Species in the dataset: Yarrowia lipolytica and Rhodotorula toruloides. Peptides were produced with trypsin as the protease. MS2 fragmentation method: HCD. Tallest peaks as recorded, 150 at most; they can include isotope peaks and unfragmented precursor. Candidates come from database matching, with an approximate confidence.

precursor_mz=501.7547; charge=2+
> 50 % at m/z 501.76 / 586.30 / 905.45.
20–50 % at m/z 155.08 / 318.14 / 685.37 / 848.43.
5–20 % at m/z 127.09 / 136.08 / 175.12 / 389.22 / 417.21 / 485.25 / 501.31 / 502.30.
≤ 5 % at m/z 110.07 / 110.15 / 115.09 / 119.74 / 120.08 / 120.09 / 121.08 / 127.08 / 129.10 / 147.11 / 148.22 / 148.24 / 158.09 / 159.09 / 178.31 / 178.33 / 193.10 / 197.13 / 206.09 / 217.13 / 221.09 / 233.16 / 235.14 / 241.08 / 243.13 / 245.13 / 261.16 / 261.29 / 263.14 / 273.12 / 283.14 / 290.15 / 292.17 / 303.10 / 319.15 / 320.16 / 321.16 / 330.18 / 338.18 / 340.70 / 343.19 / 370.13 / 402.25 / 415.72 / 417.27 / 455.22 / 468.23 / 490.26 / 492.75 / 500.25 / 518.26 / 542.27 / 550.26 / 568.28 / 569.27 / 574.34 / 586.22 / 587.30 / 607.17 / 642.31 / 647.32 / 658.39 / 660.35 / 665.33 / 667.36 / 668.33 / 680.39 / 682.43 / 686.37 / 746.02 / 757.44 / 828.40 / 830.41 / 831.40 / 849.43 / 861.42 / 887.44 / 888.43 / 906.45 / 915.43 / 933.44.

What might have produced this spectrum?
  PGYVTFYR - 0.99

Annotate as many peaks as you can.
175.12 [y1], 338.18 [y2], 485.25 [y3], 586.30 [y4], 685.37 [y5], 343.19 [y5++], 848.43 [y6], 905.45 [y7], 155.08 [b2], 318.14 [b3], 417.21 [b4], 518.26 [b5], 665.33 [b6], 828.40 [b7], 158.09 [y1-NH3], 321.16 [y2-NH3], 468.23 [y3-NH3], 568.28 [y4-H2O], 569.27 [y4-NH3], 667.36 [y5-H2O], 830.41 [y6-H2O], 831.40 [y6-NH3], 415.72 [y6-H2O++], 887.44 [y7-H2O], 888.43 [y7-NH3], 647.32 [b6-H2O], 127.09 [a2], 290.15 [a3], 389.22 [a4], 492.75 [precursor-H2O++], 501.76 [precursor++], 193.10 [internal GY-CO], 221.09 [internal GY], 235.14 [internal YV-CO], 263.14 [internal YV], 320.16 [internal GYV], 120.08 [imm. F], 136.08 [imm. Y], 121.08 [imm. F M+1], 319.15 [b3 M+1], 587.30 [y4 M+1], 686.37 [y5 M+1], 849.43 [y6 M+1], 906.45 [y7 M+1]

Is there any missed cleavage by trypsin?
Zero.